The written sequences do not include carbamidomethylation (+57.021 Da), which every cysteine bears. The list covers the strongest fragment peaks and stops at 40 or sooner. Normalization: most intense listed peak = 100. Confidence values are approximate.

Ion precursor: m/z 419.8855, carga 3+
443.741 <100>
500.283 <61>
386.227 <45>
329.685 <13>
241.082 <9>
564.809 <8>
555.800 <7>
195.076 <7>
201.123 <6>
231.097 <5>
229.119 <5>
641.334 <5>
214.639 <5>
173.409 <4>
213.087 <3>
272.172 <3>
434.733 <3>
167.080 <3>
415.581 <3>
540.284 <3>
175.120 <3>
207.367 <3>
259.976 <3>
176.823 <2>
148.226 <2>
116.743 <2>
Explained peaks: 443.741 (y7++), 500.283 (y8++), 386.227 (y6++), 329.685 (y5++), 241.082 (b2-H2O+), 564.809 (y9++), 555.800 (y9-H2O++), 201.123 (LD-CO internal), 231.097 (a2+), 229.119 (LD internal), 641.334 (y5-NH3+), 214.639 (y3++), 272.172 (y2+), 434.733 (y7-H2O++), 540.284 (y4-NH3+), 175.120 (y1+)
Potential peptides:
- EELDLTERPR | 99%
Mods: none; Chemical formula: C52H88N16O20; Calculated mass: 1256.6361 Da; Intensity explained: 90%; Cleavages seen: 8 of 9; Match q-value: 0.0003

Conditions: Derived from Ferrimicrobium acidiphilum DSM 19497. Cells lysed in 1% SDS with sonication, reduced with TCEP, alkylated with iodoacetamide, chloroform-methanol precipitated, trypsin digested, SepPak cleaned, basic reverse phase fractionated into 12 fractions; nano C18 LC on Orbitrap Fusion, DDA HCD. Conditions of this sample: strain: DSM 19497; material: cells. Proteins were subjected to digestion with trypsin. The instrument in this experiment was Orbitrap Fusion; ions were fragmented by HCD.